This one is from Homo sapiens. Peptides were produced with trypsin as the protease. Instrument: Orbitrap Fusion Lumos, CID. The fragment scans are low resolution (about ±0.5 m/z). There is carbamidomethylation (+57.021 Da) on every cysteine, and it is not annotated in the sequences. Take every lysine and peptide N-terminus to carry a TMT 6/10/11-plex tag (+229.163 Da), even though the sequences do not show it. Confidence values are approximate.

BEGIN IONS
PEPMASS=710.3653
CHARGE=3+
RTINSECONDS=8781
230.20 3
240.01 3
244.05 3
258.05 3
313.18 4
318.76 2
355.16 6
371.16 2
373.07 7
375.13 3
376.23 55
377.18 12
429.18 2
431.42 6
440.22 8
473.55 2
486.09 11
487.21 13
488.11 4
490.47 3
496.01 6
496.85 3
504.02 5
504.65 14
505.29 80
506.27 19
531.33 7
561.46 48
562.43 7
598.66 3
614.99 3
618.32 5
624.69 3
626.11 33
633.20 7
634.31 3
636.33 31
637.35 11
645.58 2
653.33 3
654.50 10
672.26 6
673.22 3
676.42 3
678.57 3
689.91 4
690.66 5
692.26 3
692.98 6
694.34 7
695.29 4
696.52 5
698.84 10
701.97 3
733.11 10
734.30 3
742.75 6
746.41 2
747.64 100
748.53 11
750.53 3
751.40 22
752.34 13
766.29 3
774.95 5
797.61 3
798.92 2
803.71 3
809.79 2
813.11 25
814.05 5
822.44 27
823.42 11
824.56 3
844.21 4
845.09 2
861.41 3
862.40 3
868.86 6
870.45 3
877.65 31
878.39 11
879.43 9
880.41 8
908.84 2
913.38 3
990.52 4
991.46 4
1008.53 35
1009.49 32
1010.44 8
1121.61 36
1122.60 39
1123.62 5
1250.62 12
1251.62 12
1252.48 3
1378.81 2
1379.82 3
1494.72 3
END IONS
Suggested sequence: GLMYQWIEQDMEK (almost certain)
Elemental formula: C90[13C]8H151N19[15N]2O27S2 | Cleavages seen: 8 of 12 | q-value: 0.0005 | Source protein: 5'-nucleotidase domain-containing protein 2 (NT5DC2, Q9H857) | Location: 230-242 | Observed mass: 2128.074 Da | Residues the ladder does not order: G1-M3, W6-E8
Ions assigned:
  376.23 y1
  505.29 y2
  636.33 y3
  751.40 y4
  879.43 y5
  440.22 y5^2
  654.50 y8^2
  531.33 b3
  694.34 b4
  822.44 b5
  1250.62 b8
  626.11 b8^2
  1378.81 b9
  689.91 b9^2
  747.64 b10^2
  813.11 b11^2
  877.65 b12^2
  487.21 y2-H2O
  618.32 y3-H2O
  861.41 y5-H2O
  862.40 y5-NH3
  676.42 b4-H2O
  504.65 y6^2 or b6^2
  561.46 y7^2 or b7^2
  1008.53 y6 or b6
  1121.61 y7 or b7
  377.18 y1 M+1
  488.11 y2-H2O M+1
  506.27 y2 M+1
  637.35 y3 M+1
  752.34 y4 M+1
  823.42 b5 M+1
  1251.62 b8 M+1